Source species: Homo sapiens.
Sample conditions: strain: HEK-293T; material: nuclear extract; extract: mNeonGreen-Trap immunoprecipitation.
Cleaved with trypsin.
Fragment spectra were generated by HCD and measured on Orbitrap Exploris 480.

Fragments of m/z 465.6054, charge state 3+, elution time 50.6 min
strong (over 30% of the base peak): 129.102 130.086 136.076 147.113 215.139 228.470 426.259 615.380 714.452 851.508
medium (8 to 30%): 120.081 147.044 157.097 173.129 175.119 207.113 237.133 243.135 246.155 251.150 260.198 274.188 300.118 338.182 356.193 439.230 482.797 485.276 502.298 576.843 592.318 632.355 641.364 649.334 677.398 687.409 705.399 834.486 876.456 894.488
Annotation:
147.11	y1
260.20	y2
502.30	y4
615.38	y5
714.45	y6
851.51	y7
426.26	y7^2
482.80	y8^2
576.84	y10^2
641.36	y11^2
243.14	b2
129.10	y1-H2O
130.09	y1-NH3
485.28	y4-NH3
834.49	y7-NH3
632.36	y11-H2O^2
215.14	a2
237.13	int HV
251.15	int LH
338.18	int SLH
356.19	int LNQ
439.23	int TSLH
Putative peptide: LETSLHVLNQIK
Match probability: 0.99
PTMs: none
Monoisotopic mass: 1393.7929 Da
Precursor mass error: +1.0 ppm
Explained intensity: 65%
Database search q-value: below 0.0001
Source protein: Nesprin-2 (SYNE2, Q8WXH0)
Protein positions: 3158-3169
Species: Homo sapiens
Residues the ladder does not order: T3-S4, N9-Q10